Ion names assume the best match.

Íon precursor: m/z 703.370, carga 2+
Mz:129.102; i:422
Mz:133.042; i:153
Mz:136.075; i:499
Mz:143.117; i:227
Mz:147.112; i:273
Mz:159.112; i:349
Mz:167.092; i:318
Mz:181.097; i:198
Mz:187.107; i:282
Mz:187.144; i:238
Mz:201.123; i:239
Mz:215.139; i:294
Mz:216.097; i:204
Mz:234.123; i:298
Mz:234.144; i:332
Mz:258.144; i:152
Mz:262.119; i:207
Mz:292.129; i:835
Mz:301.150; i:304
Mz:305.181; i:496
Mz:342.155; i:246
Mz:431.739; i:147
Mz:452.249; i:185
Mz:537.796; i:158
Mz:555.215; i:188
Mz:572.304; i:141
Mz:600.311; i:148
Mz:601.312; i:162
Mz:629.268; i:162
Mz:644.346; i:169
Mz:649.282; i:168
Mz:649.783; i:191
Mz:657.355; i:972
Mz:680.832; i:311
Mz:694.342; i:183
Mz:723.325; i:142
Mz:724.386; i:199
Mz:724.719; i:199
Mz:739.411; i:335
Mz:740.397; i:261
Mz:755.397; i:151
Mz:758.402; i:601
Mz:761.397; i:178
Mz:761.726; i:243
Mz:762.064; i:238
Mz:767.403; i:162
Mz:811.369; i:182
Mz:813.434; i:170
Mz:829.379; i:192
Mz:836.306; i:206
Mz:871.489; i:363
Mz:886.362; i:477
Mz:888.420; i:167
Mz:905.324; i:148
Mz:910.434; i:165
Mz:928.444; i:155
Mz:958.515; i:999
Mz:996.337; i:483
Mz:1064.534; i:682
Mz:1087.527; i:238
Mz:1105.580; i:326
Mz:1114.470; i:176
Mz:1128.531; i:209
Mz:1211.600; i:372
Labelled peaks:
- y1-H2O, 129.102
- y1, 147.112
- a2, 159.112
- b2, 187.107
- b3, 301.150
- y10-H2O 2+, 601.312
- y5, 657.355
- y6-H2O, 740.397
- y6, 758.402
- y7, 871.489
- y8, 958.515
- y9, 1105.580
- b10-H2O, 1128.531
Sequences that fit:
1) SVNFSLTPNE[Carbamidomethyl]IK (confidence 0.70)
2) anything else (confidence 0.30)

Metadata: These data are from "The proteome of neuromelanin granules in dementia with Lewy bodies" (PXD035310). The sample originates from Homo sapiens. The protease here was trypsin. Spectra from Orbitrap Fusion Lumos, fragmentation method HCD.